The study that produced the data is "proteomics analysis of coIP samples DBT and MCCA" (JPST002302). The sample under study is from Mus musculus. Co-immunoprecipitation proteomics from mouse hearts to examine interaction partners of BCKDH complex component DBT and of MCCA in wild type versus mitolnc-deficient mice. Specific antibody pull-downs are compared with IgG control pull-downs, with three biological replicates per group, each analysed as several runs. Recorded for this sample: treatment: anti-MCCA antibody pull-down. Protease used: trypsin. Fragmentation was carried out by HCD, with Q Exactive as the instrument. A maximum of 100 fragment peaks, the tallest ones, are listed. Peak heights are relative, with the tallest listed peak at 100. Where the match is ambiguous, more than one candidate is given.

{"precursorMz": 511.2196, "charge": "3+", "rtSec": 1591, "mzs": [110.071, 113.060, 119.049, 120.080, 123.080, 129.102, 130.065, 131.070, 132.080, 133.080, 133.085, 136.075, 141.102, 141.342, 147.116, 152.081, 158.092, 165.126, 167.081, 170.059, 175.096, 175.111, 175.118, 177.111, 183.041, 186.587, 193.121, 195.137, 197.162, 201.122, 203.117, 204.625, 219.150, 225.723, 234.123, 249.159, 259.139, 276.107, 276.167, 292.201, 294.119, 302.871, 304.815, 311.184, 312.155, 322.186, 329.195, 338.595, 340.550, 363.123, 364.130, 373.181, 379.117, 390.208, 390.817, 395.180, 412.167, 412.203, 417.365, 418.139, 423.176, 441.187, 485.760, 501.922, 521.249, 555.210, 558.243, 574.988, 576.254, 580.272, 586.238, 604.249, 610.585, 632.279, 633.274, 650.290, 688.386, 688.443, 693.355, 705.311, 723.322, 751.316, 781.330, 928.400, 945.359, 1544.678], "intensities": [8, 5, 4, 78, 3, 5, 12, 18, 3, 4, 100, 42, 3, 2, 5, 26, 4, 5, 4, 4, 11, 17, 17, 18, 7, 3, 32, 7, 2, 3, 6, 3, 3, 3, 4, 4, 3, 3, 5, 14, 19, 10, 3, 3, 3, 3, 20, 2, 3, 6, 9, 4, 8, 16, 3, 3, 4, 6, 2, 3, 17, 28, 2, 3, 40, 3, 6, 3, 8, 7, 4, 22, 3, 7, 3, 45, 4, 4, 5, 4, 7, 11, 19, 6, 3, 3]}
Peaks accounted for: H immonium (110.071) | F immonium (120.080) | Y immonium (136.075) | a1 (152.081) | y1-17 (158.092) | y1 (175.118) | y2-17 (259.139) | b2-18 (276.107) | y2 (276.167) | b2 (294.119) | y3-17 (373.181) | y3 (390.208) | b3-18 (423.176) | b3 (441.187) | y4 (521.249) | a4 (576.254) | b4-18 (586.238) | b4 (604.249) | y5-18 (632.279) | y5 (650.290) | a5 (723.322) | b5 (751.316) | y6 (781.330) | y7 (928.400)
Candidate: (ac)-HNFYFMEMNTR
Estimated probability: 90%
Calculated monoisotopic mass: 1530.6384 Da | Cleavages seen: 9 of 10 | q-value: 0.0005 | Source protein: Methylcrotonoyl-CoA carboxylase subunit alpha, mitochondrial (Mccc1, Q99MR8) | Taxon: Mus musculus | Precursor neutral mass: 1530.637 Da | Order not fixed by the main ion series: H1-N2